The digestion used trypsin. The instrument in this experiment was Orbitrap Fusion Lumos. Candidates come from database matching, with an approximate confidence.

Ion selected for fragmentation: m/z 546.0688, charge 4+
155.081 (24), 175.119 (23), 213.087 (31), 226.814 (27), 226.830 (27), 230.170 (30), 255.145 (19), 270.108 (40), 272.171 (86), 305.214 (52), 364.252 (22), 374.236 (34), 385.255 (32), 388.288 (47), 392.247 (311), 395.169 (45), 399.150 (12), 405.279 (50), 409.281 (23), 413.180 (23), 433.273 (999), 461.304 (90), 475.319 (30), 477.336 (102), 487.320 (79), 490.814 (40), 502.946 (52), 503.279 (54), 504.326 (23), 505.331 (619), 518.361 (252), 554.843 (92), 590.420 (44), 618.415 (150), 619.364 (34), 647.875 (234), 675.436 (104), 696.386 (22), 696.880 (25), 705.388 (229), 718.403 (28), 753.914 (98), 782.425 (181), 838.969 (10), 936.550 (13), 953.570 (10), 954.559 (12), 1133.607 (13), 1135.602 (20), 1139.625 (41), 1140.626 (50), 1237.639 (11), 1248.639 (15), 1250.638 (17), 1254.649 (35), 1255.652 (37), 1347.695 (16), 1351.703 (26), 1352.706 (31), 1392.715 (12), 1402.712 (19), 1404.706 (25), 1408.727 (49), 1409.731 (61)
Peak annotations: 175.119 (y1) | 272.171 (y2) | 385.255 (y3) | 409.281 (y4²⁺) | 490.814 (y5²⁺) | 554.843 (y6²⁺) | 619.364 (y7²⁺) | 647.875 (y8²⁺) | 705.388 (y9²⁺) | 753.914 (y10²⁺) | 502.946 (y10³⁺) | 782.425 (y11²⁺) | 838.969 (y12²⁺) | 392.247 (b1) | 505.331 (b2) | 618.415 (b3) | 675.436 (b4) | 255.145 (y2-NH3) | 696.386 (y9-H2O²⁺) | 696.880 (y9-NH3²⁺) | 487.320 (b2-H2O) | 364.252 (a1) | 477.336 (a2) | 590.420 (a3) | 155.081 (int. GP) | 213.087 (int. PD) | 270.108 (int. GPD) | 399.150 (int. PDGE) | 305.214 (intact tag) | 503.279 (y10³⁺ isotope)
Possible sequences:
  [TMTpro]-SLIGPDGEQYK[TMTpro]LPR, probability 99%
Modified residues: a TMTpro tag on the N-terminus and a TMTpro tag on K11; Chemical formula: C86[13C]14H163N21[15N]4O28